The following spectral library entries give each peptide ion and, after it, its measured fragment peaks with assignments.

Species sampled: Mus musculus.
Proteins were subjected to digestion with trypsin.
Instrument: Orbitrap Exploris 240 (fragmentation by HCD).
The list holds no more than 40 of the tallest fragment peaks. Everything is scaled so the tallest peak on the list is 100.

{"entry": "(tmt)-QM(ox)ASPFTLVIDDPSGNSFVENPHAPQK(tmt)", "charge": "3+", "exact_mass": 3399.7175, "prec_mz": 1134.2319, "peaks": [[110.070, 4, "H immonium"], [138.053, 4], [204.083, 5], [207.121, 6, "int. PH-CO"], [228.106, 6], [230.166, 20, "tag ion"], [235.115, 16, "int. PH"], [328.160, 9], [330.229, 7, "a1"], [356.150, 5, "int. PSGN"], [358.223, 9, "b1"], [376.270, 12, "y1"], [454.267, 5], [504.328, 5, "y2"], [505.254, 6, "b2"], [512.296, 7, "b3-CH4SO"], [516.290, 5], [571.331, 5], [576.293, 7, "b3"], [599.326, 17, "b4-CH4SO"], [601.377, 100, "y3"], [663.323, 25, "b4"], [672.413, 41, "y4"], [809.470, 11, "y5"], [819.392, 10], [843.439, 6, "b6-CH4SO"], [906.519, 26, "y6"], [907.442, 5, "b6"], [944.488, 9, "b7-CH4SO"], [990.476, 7, "b7-H2O"], [991.485, 9], [1008.486, 9, "b7"], [1020.560, 4, "y7"], [1057.569, 7, "b8-CH4SO"], [1121.567, 10, "b8"], [1156.638, 10, "b9-CH4SO"], [1220.635, 9, "b9"], [1334.718, 4], [1499.769, 8, "b12-CH4SO"], [1500.779, 10, "b12-CH4SO 13C"]]}
Estimated confidence: 99%